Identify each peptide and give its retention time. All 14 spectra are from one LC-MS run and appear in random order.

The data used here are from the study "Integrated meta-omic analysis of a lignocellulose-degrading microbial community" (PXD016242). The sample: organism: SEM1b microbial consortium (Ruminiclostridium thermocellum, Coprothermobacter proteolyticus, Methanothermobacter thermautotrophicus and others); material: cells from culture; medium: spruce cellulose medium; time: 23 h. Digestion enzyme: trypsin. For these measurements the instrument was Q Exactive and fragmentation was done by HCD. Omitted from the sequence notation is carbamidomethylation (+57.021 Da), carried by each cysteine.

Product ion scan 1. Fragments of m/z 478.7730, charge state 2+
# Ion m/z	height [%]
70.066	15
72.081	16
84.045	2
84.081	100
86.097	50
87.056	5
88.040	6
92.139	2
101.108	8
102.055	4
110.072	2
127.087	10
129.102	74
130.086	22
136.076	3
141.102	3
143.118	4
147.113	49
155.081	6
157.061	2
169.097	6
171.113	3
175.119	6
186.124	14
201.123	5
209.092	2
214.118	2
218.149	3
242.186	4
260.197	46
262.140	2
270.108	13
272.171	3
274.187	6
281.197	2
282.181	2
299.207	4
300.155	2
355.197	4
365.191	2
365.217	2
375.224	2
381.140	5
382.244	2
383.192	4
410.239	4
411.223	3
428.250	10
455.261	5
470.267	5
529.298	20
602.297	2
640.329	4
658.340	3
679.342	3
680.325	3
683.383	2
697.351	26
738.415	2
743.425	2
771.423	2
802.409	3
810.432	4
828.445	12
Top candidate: KGIEPGDIK
Certainty: 99%
Close rivals: none
Assigned peaks: 70.066 [imm P], 84.045 [imm E-H2O], 84.081 [imm K-NH3], 86.097 [imm L/I], 88.040 [imm D], 101.108 [a_1], 102.055 [imm E], 127.087 [internal PG-CO], 129.102 [y_1-H2O], 130.086 [y_1-NH3], 143.118 [internal GI-CO], 147.113 [y_1], 155.081 [internal PG], 169.097 [b_2-NH3], 171.113 [internal GI], 186.124 [b_2], 242.186 [y_2-H2O], 260.197 [y_2], 270.108 [internal PGD], 281.197 [b_3-H2O], 282.181 [b_3-NH3], 299.207 [b_3], 300.155 [internal GIE], 375.224 [y_3], 383.192 [internal PGDI], 410.239 [b_4-H2O], 411.223 [b_4-NH3], 428.250 [b_4], 529.298 [y_5], 640.329 [y_6-H2O], 658.340 [y_6], 679.342 [b_7-H2O], 680.325 [b_7-NH3], 697.351 [b_7], 771.423 [y_7], 810.432 [b_8], 828.445 [y_8]
RT (min): 15.2

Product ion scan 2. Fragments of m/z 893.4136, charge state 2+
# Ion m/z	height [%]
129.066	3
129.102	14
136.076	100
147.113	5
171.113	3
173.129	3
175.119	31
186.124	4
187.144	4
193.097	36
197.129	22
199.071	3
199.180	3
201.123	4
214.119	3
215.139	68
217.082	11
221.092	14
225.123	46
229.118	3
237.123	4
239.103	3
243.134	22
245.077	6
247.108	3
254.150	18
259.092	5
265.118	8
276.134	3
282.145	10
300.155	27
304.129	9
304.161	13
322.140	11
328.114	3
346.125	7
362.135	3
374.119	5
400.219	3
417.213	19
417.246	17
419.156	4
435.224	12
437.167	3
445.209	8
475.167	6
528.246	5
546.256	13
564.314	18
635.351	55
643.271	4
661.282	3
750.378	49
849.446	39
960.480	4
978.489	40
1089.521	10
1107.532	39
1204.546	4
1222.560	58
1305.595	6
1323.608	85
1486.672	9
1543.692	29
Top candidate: ELGYTDEEVDAFLER
Certainty: 99%
Close rivals: none
Assigned peaks: 136.076 [imm Y], 171.113 [internal LG], 175.119 [y_1], 193.097 [internal GY-CO], 199.071 [internal TD-H2O], 201.123 [internal EV-CO], 215.139 [a_2], 217.082 [internal TD], 221.092 [internal GY], 225.123 [b_2-H2O], 229.118 [internal EV], 237.123 [internal YT-CO], 243.134 [b_2], 245.077 [internal DE], 247.108 [internal YT-H2O], 259.092 [internal EE], 265.118 [internal YT], 282.145 [b_3-H2O], 300.155 [b_3], 304.129 [internal GYT-H2O], 304.161 [y_2], 322.140 [internal GYT], 328.114 [internal TDE-H2O], 346.125 [internal TDE], 374.119 [internal DEE], 400.219 [y_3-NH3], 417.246 [y_3], 435.224 [internal LGYT], 437.167 [internal GYTD], 445.209 [b_4-H2O], 475.167 [internal TDEE], 546.256 [b_5-H2O], 564.314 [y_4], 635.351 [y_5], 661.282 [b_6-H2O], 750.378 [y_6], 849.446 [y_7], 960.480 [y_8-H2O], 978.489 [y_8], 1089.521 [y_9-H2O], 1107.532 [y_9], 1204.546 [y_10-H2O], 1222.560 [y_10], 1305.595 [y_11-H2O], 1323.608 [y_11], 1486.672 [y_12], 1543.692 [y_13]
RT (min): 49.4

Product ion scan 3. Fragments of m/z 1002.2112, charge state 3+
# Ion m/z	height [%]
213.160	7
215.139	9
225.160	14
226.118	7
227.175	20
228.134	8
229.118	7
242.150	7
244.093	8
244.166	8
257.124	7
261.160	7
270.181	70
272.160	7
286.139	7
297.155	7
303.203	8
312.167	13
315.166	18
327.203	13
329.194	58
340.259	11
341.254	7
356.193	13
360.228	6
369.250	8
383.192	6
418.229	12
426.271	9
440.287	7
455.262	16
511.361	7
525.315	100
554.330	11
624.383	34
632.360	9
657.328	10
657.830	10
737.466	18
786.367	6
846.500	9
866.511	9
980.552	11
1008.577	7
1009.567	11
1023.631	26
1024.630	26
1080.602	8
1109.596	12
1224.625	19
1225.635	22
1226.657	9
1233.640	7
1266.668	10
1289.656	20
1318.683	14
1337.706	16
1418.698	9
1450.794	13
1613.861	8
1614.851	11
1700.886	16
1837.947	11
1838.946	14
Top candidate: GVLVGLTEIGEVHSYIIDENEIVPVPGR
Certainty: 99%
Close rivals: none
Assigned peaks: 213.160 [internal VL], 215.139 [internal LT], 227.175 [internal II], 229.118 [internal EV], 244.093 [internal EN], 270.181 [b_3], 272.160 [internal GLT], 286.139 [internal GEV], 312.167 [y_3-NH3], 329.194 [y_3], 341.254 [a_4], 369.250 [b_4], 426.271 [b_5], 525.315 [y_5], 624.383 [y_6], 737.466 [y_7], 866.511 [y_8], 980.552 [y_9], 1109.596 [y_10], 1224.625 [y_11], 1225.635 [y_11 iso1], 1233.640 [y_22++], 1318.683 [y_24++], 1337.706 [y_12], 1450.794 [y_13], 1613.861 [y_14], 1614.851 [y_14 iso1], 1700.886 [y_15], 1837.947 [y_16], 1838.946 [y_16 iso1]
RT (min): 64.0

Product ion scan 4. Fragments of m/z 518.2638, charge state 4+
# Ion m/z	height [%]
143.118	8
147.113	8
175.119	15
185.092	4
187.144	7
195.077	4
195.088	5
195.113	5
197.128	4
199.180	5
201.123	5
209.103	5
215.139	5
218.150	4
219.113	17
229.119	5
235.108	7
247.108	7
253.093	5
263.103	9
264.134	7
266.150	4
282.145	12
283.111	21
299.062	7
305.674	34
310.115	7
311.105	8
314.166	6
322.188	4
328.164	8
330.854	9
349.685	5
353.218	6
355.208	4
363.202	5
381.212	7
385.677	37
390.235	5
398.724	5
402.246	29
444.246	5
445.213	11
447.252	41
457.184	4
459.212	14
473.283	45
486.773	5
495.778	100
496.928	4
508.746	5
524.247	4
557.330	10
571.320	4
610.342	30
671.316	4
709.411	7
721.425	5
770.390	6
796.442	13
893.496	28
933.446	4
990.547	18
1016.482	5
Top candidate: M[Oxidation]YTLGHDFVPPSVHAGGLR
Certainty: 99%
Close rivals: none
Assigned peaks: 175.119 [y_1], 185.092 [internal PS], 187.144 [internal TL-CO], 195.088 [internal GH], 195.113 [internal PP], 197.128 [internal VP], 209.103 [internal HA], 215.139 [internal TL], 235.108 [internal DF-CO], 247.108 [b_2-CH4SO], 253.093 [internal HD], 263.103 [internal DF], 264.134 [internal PPS-H2O], 266.150 [y_8+++], 282.145 [internal PPS], 283.111 [a_2], 305.674 [y_6++], 310.115 [internal GHD], 311.105 [b_2], 330.854 [y_10+++], 355.208 [y_7++], 381.212 [internal VPPS], 398.724 [y_8++], 402.246 [y_4], 447.252 [y_9++], 457.184 [internal GHDF], 473.283 [y_5], 486.773 [y_10-H2O++], 495.778 [y_10++], 496.928 [y_14+++], 610.342 [y_6], 709.411 [y_7], 796.442 [y_8], 893.496 [y_9], 990.547 [y_10], 1016.482 [b_9-CH4SO]
RT (min): 31.6

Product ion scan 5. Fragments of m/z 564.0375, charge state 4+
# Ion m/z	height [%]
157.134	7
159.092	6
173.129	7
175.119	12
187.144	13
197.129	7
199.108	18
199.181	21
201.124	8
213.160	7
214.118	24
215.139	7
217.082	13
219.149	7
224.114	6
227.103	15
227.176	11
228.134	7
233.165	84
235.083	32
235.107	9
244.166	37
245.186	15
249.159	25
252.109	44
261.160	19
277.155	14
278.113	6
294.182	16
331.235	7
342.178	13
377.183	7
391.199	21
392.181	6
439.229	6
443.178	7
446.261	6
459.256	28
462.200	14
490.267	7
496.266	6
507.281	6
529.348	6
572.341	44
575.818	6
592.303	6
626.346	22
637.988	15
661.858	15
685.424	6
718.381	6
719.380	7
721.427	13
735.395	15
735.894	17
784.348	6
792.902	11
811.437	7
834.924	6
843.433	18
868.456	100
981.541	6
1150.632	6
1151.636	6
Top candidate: AGVNPETDFATWDKFKDALK
Certainty: 99%
Close rivals: none
Assigned peaks: 159.092 [imm W], 228.134 [b_3], 331.235 [y_3], 342.178 [b_4], 439.229 [b_5], 446.261 [y_4], 575.818 [y_9++], 626.346 [y_10++], 637.988 [y_16+++], 661.858 [y_11++], 721.427 [y_6], 735.395 [y_12++], 735.894 [y_12++ iso1], 784.348 [b_8], 792.902 [y_13++], 834.924 [y_14-NH3++], 843.433 [y_14++], 1150.632 [y_9], 1151.636 [y_9 iso1]
RT (min): 76.6

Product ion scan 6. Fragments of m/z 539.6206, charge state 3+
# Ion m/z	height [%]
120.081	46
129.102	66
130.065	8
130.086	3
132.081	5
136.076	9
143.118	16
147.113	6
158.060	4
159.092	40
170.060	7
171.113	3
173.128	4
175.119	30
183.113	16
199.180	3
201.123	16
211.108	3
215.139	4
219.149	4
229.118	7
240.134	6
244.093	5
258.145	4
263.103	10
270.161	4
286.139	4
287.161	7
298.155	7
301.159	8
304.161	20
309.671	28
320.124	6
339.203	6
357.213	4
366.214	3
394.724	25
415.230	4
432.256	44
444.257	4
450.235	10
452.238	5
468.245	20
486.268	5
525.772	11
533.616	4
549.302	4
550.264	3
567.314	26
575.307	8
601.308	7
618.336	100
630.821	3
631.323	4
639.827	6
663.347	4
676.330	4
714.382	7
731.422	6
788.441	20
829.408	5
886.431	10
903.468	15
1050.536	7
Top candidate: [Gln->pyro-Glu]-QVKEVFDGIWKER
Certainty: 99%
Close rivals: none
Assigned peaks: 120.081 [imm F], 143.118 [internal GI-CO], 159.092 [imm W], 171.113 [internal GI], 175.119 [y_1], 183.113 [a_2], 201.123 [internal EV-CO], 211.108 [b_2], 229.118 [internal EV], 240.134 [internal KE-H2O], 258.145 [internal KE], 263.103 [internal FD], 286.139 [internal DGI], 301.159 [y_4-NH3++], 304.161 [y_2], 309.671 [y_4++], 320.124 [internal FDG], 339.203 [b_3], 357.213 [internal VKE], 366.214 [y_5++], 394.724 [y_6++], 415.230 [y_3-NH3], 432.256 [y_3], 450.235 [b_4-H2O], 452.238 [y_7++], 468.245 [b_4], 525.772 [y_8++], 533.616 [precursor-H2O+++], 549.302 [b_5-H2O], 567.314 [b_5], 575.307 [y_9++], 601.308 [y_4-NH3], 618.336 [y_4], 630.821 [y_10-H2O++], 631.323 [y_10-H2O++ iso1], 639.827 [y_10++], 714.382 [b_6], 731.422 [y_5], 788.441 [y_6], 829.408 [b_7], 886.431 [b_8], 903.468 [y_7], 1050.536 [y_8]
RT (min): 42.1

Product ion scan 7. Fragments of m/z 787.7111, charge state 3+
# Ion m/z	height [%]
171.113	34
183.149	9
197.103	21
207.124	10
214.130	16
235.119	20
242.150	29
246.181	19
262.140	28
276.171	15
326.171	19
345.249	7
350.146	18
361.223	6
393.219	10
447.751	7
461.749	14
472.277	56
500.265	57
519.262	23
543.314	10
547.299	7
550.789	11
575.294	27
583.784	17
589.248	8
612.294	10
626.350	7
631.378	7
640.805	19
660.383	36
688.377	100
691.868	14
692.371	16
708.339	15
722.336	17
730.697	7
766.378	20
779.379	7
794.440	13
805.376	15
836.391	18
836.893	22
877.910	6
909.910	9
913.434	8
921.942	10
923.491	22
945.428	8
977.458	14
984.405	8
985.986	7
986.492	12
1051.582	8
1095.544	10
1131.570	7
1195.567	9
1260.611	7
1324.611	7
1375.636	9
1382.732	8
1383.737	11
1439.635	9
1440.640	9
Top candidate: GRPTYIPHDEGGYLDM[Oxidation]APLDK
Certainty: 99%
Close rivals: none
Assigned peaks: 197.103 [b_2-NH3], 207.124 [internal PH-CO], 214.130 [b_2], 235.119 [internal PH], 262.140 [y_2], 326.171 [internal PLD], 350.146 [internal PHD], 393.219 [b_7++], 461.749 [b_8++], 472.277 [y_4], 519.262 [b_9++], 543.314 [y_5], 547.299 [a_5], 575.294 [b_5], 583.784 [b_10++], 612.294 [b_11++], 626.350 [y_6-CH4SO], 640.805 [b_12++], 660.383 [a_6], 688.377 [b_6], 722.336 [b_13++], 766.378 [precursor-CH4SO+++], 805.376 [y_7], 836.391 [b_15++], 836.893 [b_15++ iso1], 909.910 [b_16++], 945.428 [b_17++], 1131.570 [y_11-CH4SO], 1195.567 [y_11], 1260.611 [y_12-CH4SO], 1324.611 [y_12], 1375.636 [y_13-CH4SO], 1439.635 [y_13], 1440.640 [y_13 iso1]
Probably co-isolated: AVAFKEDSEPSFKEYSAQVVK/3 at m/z 787.07, with 171.113 [b_2], 242.150 [b_3], 246.181 [y_2], 345.249 [y_3], 631.378 [y_6], 794.440 [y_7], 977.458 [b_9], 1051.582 [y_9], 1382.732 [y_12]
RT (min): 28.3

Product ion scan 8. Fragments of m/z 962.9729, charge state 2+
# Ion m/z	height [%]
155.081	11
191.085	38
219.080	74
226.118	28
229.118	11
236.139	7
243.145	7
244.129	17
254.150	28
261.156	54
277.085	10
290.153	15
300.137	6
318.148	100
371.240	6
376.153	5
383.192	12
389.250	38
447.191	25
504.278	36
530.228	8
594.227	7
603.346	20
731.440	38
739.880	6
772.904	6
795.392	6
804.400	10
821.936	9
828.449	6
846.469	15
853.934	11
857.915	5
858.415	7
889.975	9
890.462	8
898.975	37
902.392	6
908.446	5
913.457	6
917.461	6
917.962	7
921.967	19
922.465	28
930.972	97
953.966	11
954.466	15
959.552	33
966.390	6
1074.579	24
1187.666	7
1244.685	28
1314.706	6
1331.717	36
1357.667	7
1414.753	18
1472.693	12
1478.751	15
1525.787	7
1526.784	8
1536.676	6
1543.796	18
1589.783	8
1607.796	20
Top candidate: M[Oxidation]AVEM[Oxidation]SGLDLDKVDKNK
Certainty: 99%
Close rivals: none
Assigned peaks: 155.081 [b_2-CH4SO], 191.085 [a_2], 219.080 [b_2], 229.118 [internal VE], 243.145 [y_2-H2O], 244.129 [y_2-NH3], 254.150 [b_3-CH4SO], 261.156 [y_2], 277.085 [internal EM[Oxidation]], 290.153 [a_3], 300.137 [b_3-H2O], 318.148 [b_3], 371.240 [y_3-H2O], 376.153 [internal VEM[Oxidation]], 383.192 [b_4-CH4SO], 389.250 [y_3], 447.191 [b_4], 504.278 [y_4], 530.228 [b_5-CH4SO], 594.227 [b_5], 603.346 [y_5], 731.440 [y_6], 739.880 [y_13++], 795.392 [y_14-H2O++], 804.400 [y_14++], 821.936 [y_15-CH4SO++], 846.469 [y_7], 853.934 [y_15++], 902.392 [b_9-CH4SO], 930.972 [precursor-CH4SO++], 953.966 [precursor-H2O++], 954.466 [precursor-NH3++], 959.552 [y_8], 966.390 [b_9], 1074.579 [y_9], 1187.666 [y_10], 1244.685 [y_11], 1331.717 [y_12], 1357.667 [b_13-CH4SO], 1414.753 [y_13-CH4SO], 1472.693 [b_14-CH4SO], 1478.751 [y_13], 1543.796 [y_14-CH4SO], 1589.783 [y_14-H2O], 1607.796 [y_14]
RT (min): 19.2

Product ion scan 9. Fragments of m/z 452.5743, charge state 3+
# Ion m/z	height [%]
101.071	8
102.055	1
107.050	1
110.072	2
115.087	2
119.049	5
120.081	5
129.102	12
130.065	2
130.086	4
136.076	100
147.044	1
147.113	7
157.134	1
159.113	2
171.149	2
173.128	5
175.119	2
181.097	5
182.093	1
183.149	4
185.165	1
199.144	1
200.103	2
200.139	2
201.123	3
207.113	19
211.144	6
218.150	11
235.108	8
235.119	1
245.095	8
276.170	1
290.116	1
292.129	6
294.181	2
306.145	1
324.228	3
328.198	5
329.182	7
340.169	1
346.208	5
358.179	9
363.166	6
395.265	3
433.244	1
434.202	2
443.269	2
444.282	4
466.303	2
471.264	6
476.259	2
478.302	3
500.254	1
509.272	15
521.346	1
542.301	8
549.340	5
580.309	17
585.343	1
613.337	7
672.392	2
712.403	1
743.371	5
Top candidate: M[Oxidation]PLIAAYAYQAK
Certainty: 99%
Close rivals: none
Assigned peaks: 101.071 [imm Q], 129.102 [y_1-H2O], 130.086 [y_1-NH3], 136.076 [imm Y], 147.113 [y_1], 181.097 [b_2-CH4SO], 183.149 [internal PL-CO], 200.103 [internal QA], 200.139 [y_2-H2O], 201.123 [y_2-NH3], 207.113 [internal AY-CO], 211.144 [internal PL], 218.150 [y_2], 235.108 [internal AY], 245.095 [b_2], 292.129 [internal YQ], 294.181 [b_3-CH4SO], 306.145 [internal AAY], 324.228 [internal PLI], 328.198 [y_3-H2O], 329.182 [y_3-NH3], 340.169 [b_3-H2O], 346.208 [y_3], 358.179 [b_3], 363.166 [internal AYQ], 395.265 [internal PLIA], 434.202 [internal AYQA], 443.269 [a_4], 466.303 [internal PLIAA], 471.264 [b_4], 478.302 [b_5-CH4SO], 509.272 [y_4], 542.301 [b_5], 549.340 [b_6-CH4SO], 580.309 [y_5], 585.343 [a_6], 613.337 [b_6], 712.403 [b_7-CH4SO], 743.371 [y_6]
RT (min): 32.2

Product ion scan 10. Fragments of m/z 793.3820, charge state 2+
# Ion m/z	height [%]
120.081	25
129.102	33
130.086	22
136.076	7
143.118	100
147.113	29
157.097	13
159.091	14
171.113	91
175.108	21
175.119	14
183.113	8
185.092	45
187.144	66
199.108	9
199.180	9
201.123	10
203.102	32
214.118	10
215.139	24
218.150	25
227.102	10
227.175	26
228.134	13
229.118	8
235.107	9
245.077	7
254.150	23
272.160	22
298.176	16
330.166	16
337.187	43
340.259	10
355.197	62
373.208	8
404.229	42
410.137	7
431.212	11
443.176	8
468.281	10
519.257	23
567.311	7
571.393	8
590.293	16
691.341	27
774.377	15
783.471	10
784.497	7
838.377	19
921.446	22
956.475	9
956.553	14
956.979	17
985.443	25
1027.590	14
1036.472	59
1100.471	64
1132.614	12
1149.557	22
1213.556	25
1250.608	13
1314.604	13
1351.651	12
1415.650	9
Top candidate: AVTTIDFM[Oxidation]TADWAK
Certainty: 99%
Close rivals: none
Assigned peaks: 120.081 [imm F], 129.102 [y_1-H2O], 130.086 [y_1-NH3], 143.118 [a_2], 147.113 [y_1], 159.091 [imm W], 171.113 [b_2], 175.108 [internal TT-CO], 185.092 [internal TT-H2O], 187.144 [internal TI-CO], 201.123 [y_2-NH3], 203.102 [internal TT], 215.139 [internal TI], 218.150 [y_2], 229.118 [internal ID], 254.150 [b_3-H2O], 272.160 [b_3], 330.166 [internal TID], 355.197 [b_4-H2O], 373.208 [b_4], 404.229 [y_3], 410.137 [internal DFM[Oxidation]], 431.212 [internal TTID], 468.281 [b_5-H2O], 519.257 [y_4], 590.293 [y_5], 691.341 [y_6], 774.377 [y_7-CH4SO], 838.377 [y_7], 921.446 [y_8-CH4SO], 985.443 [y_8], 1036.472 [y_9-CH4SO], 1100.471 [y_9], 1149.557 [y_10-CH4SO], 1213.556 [y_10], 1250.608 [y_11-CH4SO], 1314.604 [y_11], 1351.651 [y_12-CH4SO], 1415.650 [y_12]
RT (min): 43.1

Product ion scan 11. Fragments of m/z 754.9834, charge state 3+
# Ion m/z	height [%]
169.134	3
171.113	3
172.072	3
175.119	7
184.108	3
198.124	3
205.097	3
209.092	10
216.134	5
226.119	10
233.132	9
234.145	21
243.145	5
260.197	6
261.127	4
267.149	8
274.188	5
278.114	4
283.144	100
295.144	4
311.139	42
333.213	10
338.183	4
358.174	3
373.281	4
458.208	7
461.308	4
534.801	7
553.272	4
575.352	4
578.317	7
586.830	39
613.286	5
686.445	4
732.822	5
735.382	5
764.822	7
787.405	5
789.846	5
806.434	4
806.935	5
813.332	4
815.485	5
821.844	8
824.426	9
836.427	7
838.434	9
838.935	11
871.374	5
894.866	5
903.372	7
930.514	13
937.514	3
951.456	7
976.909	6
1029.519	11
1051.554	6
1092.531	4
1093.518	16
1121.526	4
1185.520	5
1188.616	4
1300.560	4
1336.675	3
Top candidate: YFFYNGGNDSM[Oxidation]DTCNKVSK
Certainty: 90%
Close rivals: none
Assigned peaks: 172.072 [internal NG], 216.134 [y_2-H2O], 234.145 [y_2], 243.145 [internal NK], 267.149 [internal FF-CO], 278.114 [internal YN], 283.144 [a_2], 295.144 [internal FF], 311.139 [b_2], 333.213 [y_3], 458.208 [b_3], 461.308 [y_4], 575.352 [y_5], 732.822 [y_14-CH4SO++], 735.382 [y_6], 764.822 [y_14++], 789.846 [y_15-CH4SO++], 813.332 [y_15-NH3++], 821.844 [y_15++], 836.427 [y_7], 871.374 [y_16-CH4SO++], 894.866 [y_16-NH3++], 903.372 [y_16++], 951.456 [y_8], 976.909 [y_17++], 1121.526 [y_10-CH4SO], 1185.520 [y_10], 1300.560 [y_11]
RT (min): 25.3

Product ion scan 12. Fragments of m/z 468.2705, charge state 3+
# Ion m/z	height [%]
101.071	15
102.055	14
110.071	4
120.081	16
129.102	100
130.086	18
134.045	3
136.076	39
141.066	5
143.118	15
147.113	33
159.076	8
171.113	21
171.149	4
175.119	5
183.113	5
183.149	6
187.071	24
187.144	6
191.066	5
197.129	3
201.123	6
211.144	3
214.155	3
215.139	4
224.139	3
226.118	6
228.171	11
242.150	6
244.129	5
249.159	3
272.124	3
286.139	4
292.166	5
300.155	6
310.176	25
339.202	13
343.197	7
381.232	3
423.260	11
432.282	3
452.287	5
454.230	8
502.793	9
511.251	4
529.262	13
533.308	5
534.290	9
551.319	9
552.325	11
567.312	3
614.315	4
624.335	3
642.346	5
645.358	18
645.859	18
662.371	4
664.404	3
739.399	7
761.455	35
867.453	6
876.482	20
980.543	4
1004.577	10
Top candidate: LGEVKDPLQLYK
Certainty: 99%
Close rivals: none
Assigned peaks: 101.071 [imm Q], 102.055 [imm E], 129.102 [y_1-H2O], 130.086 [y_1-NH3], 136.076 [imm Y], 143.118 [a_2], 147.113 [y_1], 159.076 [internal GE-CO], 171.113 [b_2], 183.149 [internal PL-CO], 187.071 [internal GE], 211.144 [internal PL], 214.155 [internal LQ-CO], 228.171 [internal VK], 242.150 [internal LQ], 244.129 [internal KD], 286.139 [internal GEV], 292.166 [y_2-H2O], 300.155 [b_3], 310.176 [y_2], 339.202 [internal PLQ], 343.197 [internal VKD], 381.232 [y_6++], 423.260 [y_3], 452.287 [internal PLQL], 454.230 [internal DPLQ], 502.793 [y_8++], 533.308 [y_4-H2O], 534.290 [y_4-NH3], 551.319 [y_4], 552.325 [y_9++], 624.335 [b_6-H2O], 642.346 [b_6], 645.358 [y_11++], 645.859 [y_11++ iso1], 664.404 [y_5], 739.399 [b_7], 761.455 [y_6], 876.482 [y_7], 980.543 [b_9], 1004.577 [y_8]
RT (min): 32.0

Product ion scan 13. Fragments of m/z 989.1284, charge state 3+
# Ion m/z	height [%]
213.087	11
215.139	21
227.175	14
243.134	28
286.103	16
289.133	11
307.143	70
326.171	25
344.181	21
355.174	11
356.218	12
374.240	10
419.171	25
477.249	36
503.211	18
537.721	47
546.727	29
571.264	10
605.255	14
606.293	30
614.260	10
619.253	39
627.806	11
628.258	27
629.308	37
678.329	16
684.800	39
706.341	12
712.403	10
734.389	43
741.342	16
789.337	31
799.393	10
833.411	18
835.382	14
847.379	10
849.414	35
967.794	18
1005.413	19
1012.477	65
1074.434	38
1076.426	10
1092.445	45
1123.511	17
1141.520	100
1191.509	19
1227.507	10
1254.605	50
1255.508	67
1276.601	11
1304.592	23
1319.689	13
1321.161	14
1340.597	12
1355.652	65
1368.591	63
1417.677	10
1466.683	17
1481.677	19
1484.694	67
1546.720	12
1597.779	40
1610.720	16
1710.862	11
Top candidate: M[Oxidation]RDPLCSESYLLETIEYDKEGICK
Certainty: 99%
Close rivals: none
Assigned peaks: 213.087 [internal DP], 215.139 [internal TI], 227.175 [internal LL], 243.134 [internal LE], 289.133 [y_2-H2O], 307.143 [y_2], 326.171 [internal DPL], 344.181 [internal LET], 355.174 [b_3-CH4SO], 356.218 [internal LLE], 419.171 [b_3], 477.249 [y_4], 503.211 [b_8++], 537.721 [b_9-H2O++], 546.727 [b_9++], 571.264 [y_9++], 606.293 [y_5], 619.253 [b_10-H2O++], 627.806 [y_10++], 628.258 [b_10++], 629.308 [b_5], 678.329 [y_11++], 684.800 [b_11++], 734.389 [y_6], 741.342 [b_12++], 789.337 [b_6], 799.393 [y_13++], 847.379 [b_14-H2O++], 849.414 [y_7], 967.794 [precursor-CH4SO+++], 1005.413 [b_8], 1012.477 [y_8], 1074.434 [b_9-H2O], 1092.445 [b_9], 1123.511 [y_9-H2O], 1141.520 [y_9], 1191.509 [b_10-CH4SO], 1227.507 [a_10], 1254.605 [y_10], 1255.508 [b_10], 1304.592 [b_11-CH4SO], 1340.597 [a_11], 1355.652 [y_11], 1368.591 [b_11], 1417.677 [b_12-CH4SO], 1466.683 [y_12-H2O], 1481.677 [b_12], 1484.694 [y_12], 1546.720 [b_13-CH4SO], 1597.779 [y_13], 1610.720 [b_13], 1710.862 [y_14]
RT (min): 44.7

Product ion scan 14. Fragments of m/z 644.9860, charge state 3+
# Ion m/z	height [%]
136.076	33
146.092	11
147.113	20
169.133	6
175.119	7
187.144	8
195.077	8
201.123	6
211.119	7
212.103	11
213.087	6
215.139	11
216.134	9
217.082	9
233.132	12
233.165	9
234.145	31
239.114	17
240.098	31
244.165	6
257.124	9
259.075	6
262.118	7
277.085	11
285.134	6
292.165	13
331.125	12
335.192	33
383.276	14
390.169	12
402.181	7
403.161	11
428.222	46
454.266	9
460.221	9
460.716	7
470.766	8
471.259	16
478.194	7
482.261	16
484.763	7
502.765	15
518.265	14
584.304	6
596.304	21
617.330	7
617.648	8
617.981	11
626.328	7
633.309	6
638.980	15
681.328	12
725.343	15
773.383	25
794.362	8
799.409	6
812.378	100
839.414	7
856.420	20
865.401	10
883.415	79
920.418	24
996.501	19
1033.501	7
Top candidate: QQYKLEM[Oxidation]IASENFTSK
Certainty: 99%
Close rivals: none
Assigned peaks: 136.076 [imm Y], 147.113 [y_1], 216.134 [y_2-H2O], 217.082 [internal SE], 234.145 [y_2], 239.114 [b_2-H2O], 240.098 [b_2-NH3], 257.124 [b_2], 259.075 [internal EM[Oxidation]-H2O], 262.118 [internal NF], 277.085 [internal EM[Oxidation]], 292.165 [internal YK], 331.125 [internal SEN], 335.192 [y_3], 390.169 [internal LEM[Oxidation]], 402.181 [b_3-H2O], 403.161 [b_3-NH3], 460.221 [b_7-H2O++], 460.716 [b_7-NH3++], 478.194 [internal SENF], 482.261 [y_4], 518.265 [internal KLEM[Oxidation]], 596.304 [y_5], 638.980 [precursor-H2O+++], 725.343 [y_6], 773.383 [b_6-NH3], 794.362 [y_7-H2O], 812.378 [y_7], 865.401 [y_8-H2O], 883.415 [y_8], 920.418 [b_7-NH3], 996.501 [y_9], 1033.501 [b_8-NH3]
RT (min): 29.4